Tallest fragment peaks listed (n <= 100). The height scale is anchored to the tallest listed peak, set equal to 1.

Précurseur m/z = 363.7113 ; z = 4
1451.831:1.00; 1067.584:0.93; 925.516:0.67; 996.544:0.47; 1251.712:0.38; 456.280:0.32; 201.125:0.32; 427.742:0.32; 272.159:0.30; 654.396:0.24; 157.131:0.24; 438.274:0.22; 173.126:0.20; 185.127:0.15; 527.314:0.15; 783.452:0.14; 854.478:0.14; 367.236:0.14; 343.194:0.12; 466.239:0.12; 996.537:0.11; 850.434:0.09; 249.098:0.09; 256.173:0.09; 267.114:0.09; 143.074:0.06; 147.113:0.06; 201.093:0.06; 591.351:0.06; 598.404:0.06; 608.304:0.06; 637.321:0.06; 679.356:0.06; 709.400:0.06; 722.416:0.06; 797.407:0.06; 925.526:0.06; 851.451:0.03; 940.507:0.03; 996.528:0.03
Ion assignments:
ion	m/z
y1 +K	147.113
y5	654.396
y7 +AE	854.478
y7^2+	427.742
y8 +A	925.516
y9 +A	996.544
y10 +A	1067.584
y12 +AL	1251.712
b2 +SL	201.125
b3 +A	272.159
b5 +LA	456.280
b6 +A	527.314
b4-H2O	367.236
b5-H2O	438.274
a2	173.126
precursor	1451.831
int LA	185.127
Plausible peptides:
  SLALAAAAEHKLEK (99%)
Modified residues: none | Theoretical neutral mass: 1450.8144 Da | Precursor mass error: +1.2 ppm | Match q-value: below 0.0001 | Measured neutral mass: 1450.816 Da | Order not fixed by the main ion series: S1-L2, A8-E9, H10-E13

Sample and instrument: This one is from Sus scrofa domesticus. Sample conditions: material: spermatozoa. Cleavage enzyme: trypsin. The spectra were recorded on TripleTOF 5600.